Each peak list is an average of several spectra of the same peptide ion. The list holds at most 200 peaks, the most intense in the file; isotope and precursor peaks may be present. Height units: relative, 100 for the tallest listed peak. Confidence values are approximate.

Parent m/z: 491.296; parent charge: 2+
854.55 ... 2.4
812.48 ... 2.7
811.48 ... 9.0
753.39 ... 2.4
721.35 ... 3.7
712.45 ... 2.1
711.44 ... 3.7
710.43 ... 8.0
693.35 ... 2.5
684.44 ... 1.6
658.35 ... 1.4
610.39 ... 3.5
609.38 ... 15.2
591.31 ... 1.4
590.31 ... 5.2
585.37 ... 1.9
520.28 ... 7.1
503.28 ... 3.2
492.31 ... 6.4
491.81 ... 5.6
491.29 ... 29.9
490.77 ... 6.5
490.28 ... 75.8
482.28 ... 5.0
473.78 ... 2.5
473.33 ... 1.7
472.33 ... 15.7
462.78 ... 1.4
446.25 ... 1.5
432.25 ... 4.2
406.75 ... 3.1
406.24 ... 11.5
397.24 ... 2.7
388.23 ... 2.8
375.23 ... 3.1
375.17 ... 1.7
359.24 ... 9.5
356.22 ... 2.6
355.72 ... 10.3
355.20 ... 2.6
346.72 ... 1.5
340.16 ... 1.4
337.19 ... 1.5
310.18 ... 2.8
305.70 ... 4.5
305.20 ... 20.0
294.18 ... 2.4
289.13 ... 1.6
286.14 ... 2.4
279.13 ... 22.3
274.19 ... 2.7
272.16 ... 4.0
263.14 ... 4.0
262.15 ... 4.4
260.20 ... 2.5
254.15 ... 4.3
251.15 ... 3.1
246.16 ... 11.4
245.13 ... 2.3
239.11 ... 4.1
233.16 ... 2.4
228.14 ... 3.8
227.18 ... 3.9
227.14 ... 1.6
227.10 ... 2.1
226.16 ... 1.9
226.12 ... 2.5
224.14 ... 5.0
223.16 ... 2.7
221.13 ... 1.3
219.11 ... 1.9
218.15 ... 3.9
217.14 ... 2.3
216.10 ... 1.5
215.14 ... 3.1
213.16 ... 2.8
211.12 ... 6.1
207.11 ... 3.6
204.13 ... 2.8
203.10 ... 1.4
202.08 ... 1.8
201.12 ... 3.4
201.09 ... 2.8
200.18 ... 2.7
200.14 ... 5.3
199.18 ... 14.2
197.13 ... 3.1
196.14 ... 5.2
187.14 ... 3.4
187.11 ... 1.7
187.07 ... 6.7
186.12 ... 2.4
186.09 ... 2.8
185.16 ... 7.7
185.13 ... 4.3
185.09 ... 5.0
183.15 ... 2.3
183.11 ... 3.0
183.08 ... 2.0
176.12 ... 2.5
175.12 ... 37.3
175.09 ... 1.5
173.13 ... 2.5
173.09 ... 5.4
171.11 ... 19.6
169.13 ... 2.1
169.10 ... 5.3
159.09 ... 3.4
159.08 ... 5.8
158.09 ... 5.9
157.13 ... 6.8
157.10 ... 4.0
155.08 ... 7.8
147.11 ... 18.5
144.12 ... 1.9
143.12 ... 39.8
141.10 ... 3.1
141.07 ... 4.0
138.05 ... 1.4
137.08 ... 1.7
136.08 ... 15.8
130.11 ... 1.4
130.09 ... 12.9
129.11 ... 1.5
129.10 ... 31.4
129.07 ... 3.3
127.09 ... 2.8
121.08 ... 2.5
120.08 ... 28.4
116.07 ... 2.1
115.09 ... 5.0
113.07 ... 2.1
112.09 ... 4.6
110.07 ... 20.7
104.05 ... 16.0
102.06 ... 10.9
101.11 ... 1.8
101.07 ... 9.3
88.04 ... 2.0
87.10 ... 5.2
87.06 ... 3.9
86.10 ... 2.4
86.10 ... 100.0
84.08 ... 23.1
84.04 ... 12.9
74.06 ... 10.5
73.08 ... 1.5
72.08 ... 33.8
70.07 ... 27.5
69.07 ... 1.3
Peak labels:
86.10	immonium L/I
143.12	a(2)
175.12	y(1)
110.07	immonium H
305.20	y(5)++
171.11	b(2)
472.33	y(4)
609.38	y(5)
199.18	int. LL-CO
406.24	y(7)++
246.16	y(2)
74.06	immonium T
355.72	y(6)++
359.24	y(3)
811.48	y(7)
710.43	y(6)
157.13	int. LA-CO
211.12	int. TH-CO
158.09	y(1)-NH3
87.10	immonium L/I isotope
185.09	int. TT-H2O
112.09	immonium R-NH3
305.70	y(5)++ isotope
254.15	b(3)-H2O
185.13	int. LA
239.11	int. TH
272.16	b(3)
227.18	int. LL
228.14	y(2)-H2O
711.44	y(6) isotope
610.39	y(5) isotope
187.14	int. LT-CO
215.14	int. LT
197.13	int. LT-H2O
406.75	y(7)++ isotope
251.15	int. HL
397.24	y(7)-H2O++
223.16	int. HL-CO
812.48	y(7) isotope
200.18	int. LL-CO isotope
356.22	y(6)++ isotope
355.20	b(4)-H2O
176.12	y(1) isotope
144.12	a(2) isotope
473.33	y(4) isotope
129.11	immonium R
346.72	y(6)-H2O++
340.16	int. TTH
462.78	y(8)++
203.10	int. TT
Ranked matches:
- GLTTHLLAR [99%]
Formula: C43H76N14O12
From protein: Cytosine permease (codB, P0AA82)
Residues: 78-86

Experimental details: Species of origin: Escherichia coli. Fragmentation used: HCD.